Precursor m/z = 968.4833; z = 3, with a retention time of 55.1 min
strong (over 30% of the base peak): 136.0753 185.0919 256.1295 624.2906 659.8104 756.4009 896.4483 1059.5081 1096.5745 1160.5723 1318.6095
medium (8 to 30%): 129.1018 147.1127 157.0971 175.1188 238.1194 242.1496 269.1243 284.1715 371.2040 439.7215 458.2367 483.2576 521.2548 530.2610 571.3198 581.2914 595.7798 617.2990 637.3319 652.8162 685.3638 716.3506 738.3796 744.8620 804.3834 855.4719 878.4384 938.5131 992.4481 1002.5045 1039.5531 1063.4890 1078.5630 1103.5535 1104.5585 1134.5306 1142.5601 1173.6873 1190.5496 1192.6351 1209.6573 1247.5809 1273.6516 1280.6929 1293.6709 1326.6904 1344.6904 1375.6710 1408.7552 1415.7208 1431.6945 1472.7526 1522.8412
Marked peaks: 1160.5723 = y11 | 1096.5745 = y11-CH4SO | 136.0753 = imm Y | 1059.5081 = b12 | 756.4009 = y7 | 185.0919 = b2 | 1318.6095 = b15 | 896.4483 = b11 | 256.1295 = b3 | 1344.6904 = y13 | 1408.7552 = y15-CH4SO | 1273.6516 = y12 | 1209.6573 = y12-CH4SO | 1472.7526 = y15 | 458.2367 = y4 | 685.3638 = y6 | 738.3796 = b9 | 855.4719 = y8 | 129.1018 = y1-H2O | 1039.5531 = y10-CH4SO | 1280.6929 = y13-CH4SO | 242.1496 = internal-GAL | 1142.5601 = y11-H2O | 147.1127 = y1 | 571.3198 = y5 | 157.0971 = a2 | 371.2040 = y3 | 1104.5585 = y10 isotope | 1415.7208 = y14 | 1002.5045 = y9 | 238.1194 = b3-H2O | 1247.5809 = b14 | 637.3319 = y12^2 | 1190.5496 = b13 | 1103.5535 = y10 | 1431.6945 = b16 | 1326.6904 = y13-H2O | 284.1715 = y2 | 878.4384 = b11-H2O | 269.1243 = internal-PGGG | 483.2576 = internal-PGGGTI
Best match: PSAPGGGTISAYMGALGAALGTM[Oxidation]VANLSSHK
Conf.: 40%
Also possible: SPAPGGGTISAYMGALGAALGTM[Oxidation]VANLSSHK (confidence 35%)
The order of two neighbouring residues is in doubt.
Measured neutral mass: 2902.428 Da

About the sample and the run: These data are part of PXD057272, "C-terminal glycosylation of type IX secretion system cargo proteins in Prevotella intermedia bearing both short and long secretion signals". The material is from Prevotella intermedia ATCC 25611 = DSM 20706. Enzyme used for proteolysis: trypsin. The data come from Orbitrap Fusion Lumos.